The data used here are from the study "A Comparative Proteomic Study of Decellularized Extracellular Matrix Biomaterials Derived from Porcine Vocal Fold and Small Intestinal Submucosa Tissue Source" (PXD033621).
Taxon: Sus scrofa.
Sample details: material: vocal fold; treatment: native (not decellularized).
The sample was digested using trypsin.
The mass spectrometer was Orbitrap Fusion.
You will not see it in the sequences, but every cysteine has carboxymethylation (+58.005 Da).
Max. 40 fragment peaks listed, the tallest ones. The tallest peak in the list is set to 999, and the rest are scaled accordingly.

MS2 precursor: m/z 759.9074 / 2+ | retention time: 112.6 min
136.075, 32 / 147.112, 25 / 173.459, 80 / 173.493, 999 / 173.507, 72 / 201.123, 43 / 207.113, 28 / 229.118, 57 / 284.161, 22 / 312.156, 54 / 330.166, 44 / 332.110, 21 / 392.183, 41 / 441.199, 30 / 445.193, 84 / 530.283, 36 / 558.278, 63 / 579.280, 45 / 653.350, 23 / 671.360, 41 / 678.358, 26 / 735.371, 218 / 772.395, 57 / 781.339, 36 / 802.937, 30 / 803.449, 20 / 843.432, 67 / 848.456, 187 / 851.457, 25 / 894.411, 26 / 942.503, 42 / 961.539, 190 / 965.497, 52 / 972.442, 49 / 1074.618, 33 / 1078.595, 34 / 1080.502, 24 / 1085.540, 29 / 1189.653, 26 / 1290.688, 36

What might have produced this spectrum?
* LDTDILLGVTCGLK, probability 0.99

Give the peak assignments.
m/z 735.37: y7
m/z 961.54: y9
m/z 848.46: y8
m/z 445.19: b4
m/z 558.28: b5
m/z 229.12: b2
m/z 312.16: b3-H2O
m/z 579.28: y5
m/z 330.17: b3
m/z 201.12: a2
m/z 671.36: b6
m/z 530.28: a5
m/z 1290.69: y12
m/z 1074.62: y10
m/z 1189.65: y11
m/z 147.11: y1
m/z 653.35: b6-H2O
m/z 332.11: internal-DTD

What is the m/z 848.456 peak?
At m/z 848.456: y8, corresponding to the last 8 residues (LGVTCGLK), charge 1+.

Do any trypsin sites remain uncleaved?
No missed sites.